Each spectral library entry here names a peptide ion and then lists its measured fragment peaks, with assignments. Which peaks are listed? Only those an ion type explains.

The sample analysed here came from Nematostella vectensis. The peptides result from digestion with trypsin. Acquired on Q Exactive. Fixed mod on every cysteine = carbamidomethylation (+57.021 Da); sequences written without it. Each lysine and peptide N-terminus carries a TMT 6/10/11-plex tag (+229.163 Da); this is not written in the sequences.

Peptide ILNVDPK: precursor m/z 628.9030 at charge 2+
> 230.169 (536) "intact tag"
> 315.258 (125) "a1"
> 343.253 (227) "b1"
> 376.274 (117) "y1"
> 428.341 (13) "a2"
> 456.337 (91) "b2"
> 473.327 (1000) "y2"
> 542.382 (13) "a3"
> 570.379 (113) "b3"
> 588.352 (44) "y3"
> 620.389 (22) "precursor-NH3++"
> 641.450 (35) "a4"
> 669.449 (40) "b4"
> 767.446 (14) "b5-NH3"
> 784.474 (464) "b5"
> 801.461 (33) "y5"
> 914.548 (61) "y6"
How sure: 0.98

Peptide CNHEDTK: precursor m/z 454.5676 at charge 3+
> 102.055 (159) "Imm-E"
> 110.071 (841) "Imm-H"
> 111.073 (20) "Imm-H M+1"
> 189.086 (12) "int. DT-CO"
> 199.071 (21) "int. DT-H2O"
> 217.081 (22) "int. DT"
> 227.066 (19) "int. ED-H2O"
> 230.170 (271) "intact tag"
> 239.114 (12) "int. HE-CO"
> 239.165 (12) "y2++"
> 245.076 (10) "int. ED"
> 249.097 (13) "int. HE-H2O"
> 267.108 (15) "int. HE"
> 312.150 (33) "b3-H2O++"
> 362.205 (39) "a1"
> 376.275 (251) "y1"
> 390.200 (135) "b1"
> 434.183 (15) "b5-H2O++"
> 459.312 (18) "y2-H2O"
> 476.248 (113) "a2"
> 477.322 (390) "y2"
> 493.714 (11) "b6++"
> 504.242 (461) "b2"
> 574.339 (31) "y3-H2O"
> 592.349 (380) "y3"
> 613.306 (1000) "a3"
> 624.274 (188) "b3-NH3"
> 641.301 (340) "b3"
> 703.380 (59) "y4-H2O"
> 721.391 (175) "y4"
> 742.349 (69) "a4"
> 753.316 (30) "b4-NH3"
> 770.343 (121) "b4"
> 858.449 (40) "y5"
> 868.343 (67) "b5-NH3"
> 885.370 (149) "b5"
> 968.404 (14) "b6-H2O"
> 972.492 (13) "y6"
How sure: 0.99

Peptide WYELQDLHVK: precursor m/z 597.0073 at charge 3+
> 101.071 (97) "Imm-Q"
> 102.055 (40) "Imm-E"
> 110.071 (1000) "Imm-H"
> 111.073 (31) "Imm-H M+1"
> 136.075 (21) "Imm-Y"
> 209.139 (96) "int. HV-CO"
> 223.154 (45) "int. LH-CO"
> 230.169 (282) "intact tag"
> 237.133 (70) "int. HV"
> 242.149 (27) "int. LQ"
> 244.092 (82) "int. QD"
> 251.149 (122) "int. LH"
> 293.111 (24) "int. YE"
> 350.217 (21) "int. LHV"
> 357.175 (44) "int. LQD"
> 359.248 (14) "y1-NH3"
> 366.176 (22) "int. DLH"
> 376.274 (666) "y1"
> 388.253 (35) "a1"
> 416.247 (146) "b1"
> 475.342 (797) "y2"
> 551.316 (53) "a2"
> 579.310 (135) "b2"
> 612.400 (746) "y3"
> 680.357 (50) "a3"
> 708.352 (496) "b3"
> 725.484 (144) "y4"
> 793.440 (25) "a4"
> 821.435 (220) "b4"
> 840.509 (71) "y5"
> 921.497 (16) "a5"
> 949.493 (59) "b5"
> 950.559 (10) "y6-H2O"
> 951.541 (12) "y6-NH3"
> 968.572 (14) "y6"
> 1047.493 (29) "b6-NH3"
> 1064.521 (586) "b6"
> 1081.651 (19) "y7"
> 1149.609 (25) "a7"
> 1177.604 (117) "b7"
> 1286.666 (21) "a8"
> 1314.660 (33) "b8"
> 1373.756 (26) "y9"
How sure: 0.99

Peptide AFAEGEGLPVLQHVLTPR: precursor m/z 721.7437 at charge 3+
> 101.071 (46) "Imm-Q"
> 102.054 (163) "Imm-E"
> 110.071 (255) "Imm-H"
> 112.086 (25) "Imm-R-NH3"
> 120.080 (89) "Imm-F"
> 158.091 (14) "y1-NH3"
> 169.133 (291) "int. PV-CO"
> 175.119 (117) "y1"
> 187.071 (144) "int. EG"
> 197.128 (256) "int. PV"
> 209.139 (44) "int. HV-CO"
> 230.169 (159) "intact tag"
> 237.134 (52) "int. HV"
> 242.149 (29) "int. LQ"
> 244.092 (54) "int. GEG"
> 255.144 (89) "y2-NH3"
> 266.124 (24) "int. QH"
> 272.170 (135) "y2"
> 273.211 (35) "a1"
> 301.206 (91) "b1"
> 310.211 (84) "int. LPV"
> 365.193 (24) "int. QHV"
> 373.218 (107) "y3"
> 379.208 (39) "int. LQH"
> 420.278 (16) "a2"
> 438.269 (56) "int. PVLQ"
> 448.274 (102) "b2"
> 468.290 (24) "y4-H2O"
> 478.276 (31) "int. VLQH"
> 486.302 (191) "y4"
> 519.311 (169) "b3"
> 575.328 (56) "int. PVLQH"
> 585.370 (214) "y5"
> 620.357 (30) "a4"
> 648.353 (287) "b4"
> 674.397 (48) "int. PVLQHV"
> 687.359 (18) "b5-H2O"
> 705.373 (198) "b5"
> 832.477 (75) "y7-H2O"
> 833.467 (43) "y7-NH3"
> 834.415 (220) "b6"
> 850.486 (277) "y7"
> 863.437 (18) "a7"
> 873.428 (32) "b7-H2O"
> 891.437 (1000) "b7"
> 963.570 (325) "y8"
> 976.526 (167) "a8"
> 986.511 (25) "b8-H2O"
> 1004.521 (463) "b8"
> 1062.638 (94) "y9"
> 1142.662 (46) "y10-NH3"
> 1159.690 (617) "y10"
> 1200.643 (57) "b10"
> 1313.726 (20) "b11"
> 1329.795 (17) "y12"
> 1441.792 (26) "b12"
> 1578.846 (16) "b13"
How sure: 0.99

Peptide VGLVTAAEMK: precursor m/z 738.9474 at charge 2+
> 102.055 (20) "Imm-E"
> 104.053 (16) "Imm-M"
> 201.087 (20) "int. AE"
> 201.122 (12) "int. VT"
> 230.169 (1000) "intact tag"
> 301.242 (231) "a1"
> 329.237 (223) "b1"
> 376.274 (306) "y1"
> 386.259 (190) "b2"
> 471.347 (103) "a3"
> 499.342 (315) "b3"
> 507.315 (188) "y2"
> 570.415 (51) "a4"
> 598.411 (209) "b4"
> 618.346 (17) "y3-H2O"
> 636.357 (75) "y3"
> 681.447 (25) "b5-H2O"
> 699.458 (131) "b5"
> 707.393 (133) "y4"
> 729.938 (59) "precursor-H2O++"
> 742.504 (18) "a6"
> 752.486 (22) "b6-H2O"
> 770.500 (96) "b6"
> 778.430 (104) "y5"
> 813.537 (13) "a7"
> 841.530 (101) "b7"
> 861.466 (17) "y6-H2O"
> 879.477 (261) "y6"
> 942.580 (34) "a8"
> 970.573 (134) "b8"
> 978.546 (148) "y7"
> 1091.629 (38) "y8"
> 1101.615 (52) "b9"
> 1148.650 (219) "y9"
How sure: 0.99

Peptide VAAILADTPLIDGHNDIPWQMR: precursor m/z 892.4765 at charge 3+
> 110.071 (557) "Imm-H"
> 157.133 (27) "int. AI-CO"
> 158.092 (58) "y1-NH3"
> 167.092 (86) "int. GH-CO"
> 175.118 (297) "y1"
> 183.149 (235) "int. PL-CO"
> 185.128 (61) "int. AI"
> 187.071 (45) "int. AD"
> 189.086 (38) "int. DT-CO"
> 195.087 (150) "int. GH"
> 199.071 (30) "int. DT-H2O"
> 211.143 (280) "int. PL"
> 217.081 (54) "int. DT"
> 230.169 (381) "intact tag"
> 252.108 (51) "int. HN"
> 256.144 (28) "int. PW-CO"
> 256.164 (55) "int. AAI"
> 270.107 (107) "int. ADT-H2O"
> 284.138 (72) "int. PW"
> 288.118 (39) "int. ADT"
> 300.154 (120) "int. LAD"
> 301.242 (147) "a1"
> 306.158 (105) "y2"
> 309.129 (26) "int. GHN"
> 312.191 (45) "int. TPL"
> 324.228 (35) "int. PLI"
> 329.237 (263) "b1"
> 367.135 (63) "int. HND"
> 400.274 (246) "b2"
> 412.197 (130) "int. PWQ"
> 417.189 (36) "y3-NH3"
> 424.156 (105) "int. DGHN"
> 434.216 (83) "y3"
> 439.253 (103) "int. PLID"
> 443.315 (40) "a3"
> 471.311 (639) "b3"
> 556.399 (62) "a4"
> 584.394 (1000) "b4"
> 620.295 (69) "y4"
> 697.478 (836) "b5"
> 700.321 (143) "y5-NH3"
> 717.347 (968) "y5"
> 768.515 (438) "b6"
> 813.403 (29) "y6-NH3"
> 830.430 (582) "y6"
> 883.541 (731) "b7"
> 945.456 (186) "y7"
> 956.593 (52) "a8"
> 966.579 (265) "b8-H2O"
> 984.589 (490) "b8"
> 1042.471 (46) "y8-NH3"
> 1059.500 (347) "y8"
> 1063.633 (55) "b9-H2O"
> 1194.724 (73) "b10"
> 1196.559 (153) "y9"
> 1236.553 (31) "y10-NH3"
> 1253.580 (342) "y10"
> 1351.582 (58) "y11-NH3"
> 1368.605 (341) "y11"
> 1422.837 (36) "b12"
> 1479.855 (36) "b13"
> 1481.688 (154) "y12"
> 1594.772 (52) "y13"
> 1673.808 (36) "y14-H2O"
> 1691.823 (146) "y14"
> 1730.959 (29) "b15"
> 1845.981 (133) "b16"
How sure: 0.99